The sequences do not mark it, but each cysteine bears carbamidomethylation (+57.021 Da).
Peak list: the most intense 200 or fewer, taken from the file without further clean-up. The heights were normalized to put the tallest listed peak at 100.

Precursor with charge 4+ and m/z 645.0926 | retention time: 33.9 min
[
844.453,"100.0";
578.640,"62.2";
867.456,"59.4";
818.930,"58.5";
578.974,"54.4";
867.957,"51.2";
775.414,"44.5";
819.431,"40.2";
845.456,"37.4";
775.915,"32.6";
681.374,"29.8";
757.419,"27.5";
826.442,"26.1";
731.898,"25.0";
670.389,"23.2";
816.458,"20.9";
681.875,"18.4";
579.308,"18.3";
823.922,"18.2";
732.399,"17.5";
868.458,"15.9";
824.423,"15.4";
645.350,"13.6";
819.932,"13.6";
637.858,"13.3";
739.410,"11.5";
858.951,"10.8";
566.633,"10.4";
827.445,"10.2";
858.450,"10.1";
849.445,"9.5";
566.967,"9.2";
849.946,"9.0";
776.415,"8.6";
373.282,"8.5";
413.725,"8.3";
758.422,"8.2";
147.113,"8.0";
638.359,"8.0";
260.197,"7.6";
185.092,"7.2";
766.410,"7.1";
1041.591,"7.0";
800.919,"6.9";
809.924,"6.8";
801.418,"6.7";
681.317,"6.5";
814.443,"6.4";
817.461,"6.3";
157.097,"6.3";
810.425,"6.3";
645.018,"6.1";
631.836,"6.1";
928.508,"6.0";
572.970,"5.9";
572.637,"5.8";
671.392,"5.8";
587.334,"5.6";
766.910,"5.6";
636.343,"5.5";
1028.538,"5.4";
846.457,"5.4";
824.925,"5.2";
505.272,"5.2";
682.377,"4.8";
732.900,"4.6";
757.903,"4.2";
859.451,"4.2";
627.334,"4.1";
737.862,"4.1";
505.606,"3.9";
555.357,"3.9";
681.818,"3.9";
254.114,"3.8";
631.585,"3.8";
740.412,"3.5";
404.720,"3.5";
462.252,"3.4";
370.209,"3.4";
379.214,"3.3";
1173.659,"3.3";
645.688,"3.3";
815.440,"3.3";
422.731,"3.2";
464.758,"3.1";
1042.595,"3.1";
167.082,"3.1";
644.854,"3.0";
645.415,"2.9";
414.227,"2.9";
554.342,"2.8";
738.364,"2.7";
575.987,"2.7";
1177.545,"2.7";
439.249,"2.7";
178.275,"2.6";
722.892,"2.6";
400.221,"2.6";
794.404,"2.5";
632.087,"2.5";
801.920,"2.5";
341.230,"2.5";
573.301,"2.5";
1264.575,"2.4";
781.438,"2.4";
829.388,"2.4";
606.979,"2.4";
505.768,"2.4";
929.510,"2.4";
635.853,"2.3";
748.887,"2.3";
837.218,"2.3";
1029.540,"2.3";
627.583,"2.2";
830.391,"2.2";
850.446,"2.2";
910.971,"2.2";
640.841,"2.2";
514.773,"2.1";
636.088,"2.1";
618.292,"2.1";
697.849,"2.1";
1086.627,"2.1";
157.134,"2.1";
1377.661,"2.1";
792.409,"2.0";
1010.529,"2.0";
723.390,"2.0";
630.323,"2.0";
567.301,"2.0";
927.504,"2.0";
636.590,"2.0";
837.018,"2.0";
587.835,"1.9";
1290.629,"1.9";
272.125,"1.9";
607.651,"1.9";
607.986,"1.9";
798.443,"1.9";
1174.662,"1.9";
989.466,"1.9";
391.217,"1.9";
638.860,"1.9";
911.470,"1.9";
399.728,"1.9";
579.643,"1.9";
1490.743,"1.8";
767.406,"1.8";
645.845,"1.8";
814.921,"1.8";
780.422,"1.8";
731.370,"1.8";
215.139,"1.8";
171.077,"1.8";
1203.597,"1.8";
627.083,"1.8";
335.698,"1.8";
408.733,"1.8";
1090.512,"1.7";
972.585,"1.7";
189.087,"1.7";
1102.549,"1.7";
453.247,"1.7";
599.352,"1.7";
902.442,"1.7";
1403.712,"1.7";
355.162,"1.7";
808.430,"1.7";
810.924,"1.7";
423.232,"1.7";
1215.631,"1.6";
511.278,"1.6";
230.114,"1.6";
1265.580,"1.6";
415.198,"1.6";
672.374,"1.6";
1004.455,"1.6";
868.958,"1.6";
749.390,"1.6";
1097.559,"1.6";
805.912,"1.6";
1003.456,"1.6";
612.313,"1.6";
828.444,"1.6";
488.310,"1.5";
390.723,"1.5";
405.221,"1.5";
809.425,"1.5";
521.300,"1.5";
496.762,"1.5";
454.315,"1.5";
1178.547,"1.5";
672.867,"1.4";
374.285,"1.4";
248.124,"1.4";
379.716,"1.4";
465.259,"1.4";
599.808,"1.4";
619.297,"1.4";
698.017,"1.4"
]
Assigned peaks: y1 +K at 147.113 | y2 +L at 260.197 | y3 +I at 373.282 | y4 +D at 488.310 | y8 at 972.585 | y9 +N at 1086.627 | y10 +S at 1173.659 | y10++ at 587.334 | y11++ +T at 637.858 | y12++ +S at 681.374 | y13++ +T at 731.898 | y14++ +S at 775.414 | y15++ +S at 818.930 | y16++ +P at 867.456 | y16+++ at 578.640 | y17++ +S at 910.971 | y17+++ at 607.651 | y23++++ at 627.334 | b3 +ALR at 341.230 | b4 +L at 454.315 | b5 +T at 555.357 | b6 +D at 670.389 | b6++ at 335.698 | b7 +S at 757.419 | b7++ at 379.214 | b8 +S at 844.453 | b8++ at 422.731 | b10 +PS at 1028.538 | b10++ at 514.773 | y12-H2O++ at 672.374 | y13-H2O++ at 722.892 | y14-H2O++ at 766.410 | y15-H2O++ at 809.924 | y16-H2O++ at 858.450 | b7-H2O at 739.410 | b7-H2O++ at 370.209 | b8-H2O at 826.442 | b8-H2O++ at 413.725 | b9-H2O++ at 462.252 | b10-H2O at 1010.529 | b11-H2O at 1097.559 | b12-H2O++ at 599.808 | b15-NH3++ at 737.862 | a2 at 157.134 | a8 at 816.458 | precursor-NH3++++ at 640.841 | SP-CO internal at 157.097 | SP-H2O internal at 167.082 | ST-H2O internal at 171.077 | SP internal at 185.092 | ST internal at 189.087 | LT internal at 215.139 | SSP-H2O internal at 254.114 | SSP internal at 272.125 | y3 isotope at 374.285 | b7++ isotope at 379.716 | b8-H2O++ isotope at 414.227 | b8++ isotope at 423.232 | y16+++ isotope at 578.974 | y16+++ 2nd isotope at 579.308 | y16+++ 3rd isotope at 579.643 | y10++ isotope at 587.835 | y17+++ isotope at 607.986 | y23++++ isotope at 627.583 | y11++ isotope at 638.359 | y11++ 2nd isotope at 638.860 | b6 isotope at 671.392 | y12++ isotope at 681.875 | y12++ 2nd isotope at 682.377 | y13-H2O++ isotope at 723.390 | y13++ isotope at 732.399 | y13++ 2nd isotope at 732.900 | b15-NH3++ isotope at 738.364 | b7-H2O isotope at 740.412 | b7 isotope at 758.422 | y14-H2O++ isotope at 766.910 | y14-H2O++ 2nd isotope at 767.406 | y14++ isotope at 775.915 | y14++ 2nd isotope at 776.415 | y15-H2O++ isotope at 810.425 | y15-H2O++ 2nd isotope at 810.924 | a8 isotope at 817.461 | y15++ isotope at 819.431 | y15++ 2nd isotope at 819.932 | b8-H2O isotope at 827.445 | b8-H2O 2nd isotope at 828.444 | b8 isotope at 845.456 | b8 2nd isotope at 846.457 | y16-H2O++ isotope at 858.951 | y16-H2O++ 2nd isotope at 859.451 | y16++ isotope at 867.957 | y16++ 2nd isotope at 868.458 | y16++ 3rd isotope at 868.958 | y17++ isotope at 911.470 | b10 isotope at 1029.540 | y10 isotope at 1174.662
First choice: ALRLTDSSPSSTSTSNSQRLDILK - near certain
Mods: none | Error: +0.3 ppm | Matched intensity: 76% | Cleavages seen: 19 of 23 | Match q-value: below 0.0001 | Measured neutral mass: 2576.341 Da | Order not fixed by the main ion series: L2-R3, S17-L20

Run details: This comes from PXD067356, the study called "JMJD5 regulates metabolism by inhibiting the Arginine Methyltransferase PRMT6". Species listed for the study: Homo sapiens and Mus musculus. The sample: genotype: JMJD5 catalytically dead mutant. The protease here was trypsin. Instrument: Orbitrap Fusion Lumos; fragmentation: HCD.